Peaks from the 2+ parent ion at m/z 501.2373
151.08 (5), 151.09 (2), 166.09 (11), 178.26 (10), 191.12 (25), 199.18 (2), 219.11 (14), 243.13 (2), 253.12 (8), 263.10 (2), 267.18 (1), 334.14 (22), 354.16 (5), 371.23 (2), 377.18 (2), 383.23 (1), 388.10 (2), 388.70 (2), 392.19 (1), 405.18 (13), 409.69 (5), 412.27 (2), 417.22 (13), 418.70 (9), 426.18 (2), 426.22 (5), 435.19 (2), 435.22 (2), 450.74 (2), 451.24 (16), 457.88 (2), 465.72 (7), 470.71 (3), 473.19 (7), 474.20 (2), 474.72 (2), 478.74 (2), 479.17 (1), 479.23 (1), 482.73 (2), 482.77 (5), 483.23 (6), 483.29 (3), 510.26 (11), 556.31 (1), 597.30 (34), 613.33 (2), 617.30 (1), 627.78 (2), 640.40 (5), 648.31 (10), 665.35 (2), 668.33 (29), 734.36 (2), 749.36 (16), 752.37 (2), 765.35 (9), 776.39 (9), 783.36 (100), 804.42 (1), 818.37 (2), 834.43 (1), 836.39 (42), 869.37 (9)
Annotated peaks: y1 at 166.09 | a2 at 191.12 | b2 at 219.11 | y2 at 253.12 | FD internal at 263.10 | b3 at 334.14 | y3 at 354.16 | a4 at 377.18 | y7++ at 392.19 | b4 at 405.18 | b8-H2O++ at 409.69 | b8++ at 418.70 | y8++ at 465.72 | b5-H2O at 474.20 | y4 at 510.26 | y5 at 597.30 | b6 at 648.31 | y6 at 668.33 | b7 at 749.36 | y7-H2O at 765.35 | y7 at 783.36 | b8-H2O at 818.37 | b8 at 836.39
Top hit: AFDASRTSF
Reliability: 0.99
Modifications: none | Share of listed intensity explained: 73% | Bond coverage: 8 of 8 | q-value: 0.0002 | Taxon: Homo sapiens | Residues whose order the peaks leave open: none

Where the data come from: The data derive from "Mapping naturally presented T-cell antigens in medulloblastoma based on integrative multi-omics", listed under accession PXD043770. This one is from Homo sapiens. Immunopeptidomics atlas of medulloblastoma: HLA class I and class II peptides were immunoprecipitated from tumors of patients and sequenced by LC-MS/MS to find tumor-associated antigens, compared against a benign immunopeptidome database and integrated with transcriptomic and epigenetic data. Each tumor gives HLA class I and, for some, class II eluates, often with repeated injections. Digestion enzyme: none used. The measurements used Orbitrap Fusion Lumos as the mass spectrometer and CID for fragmentation.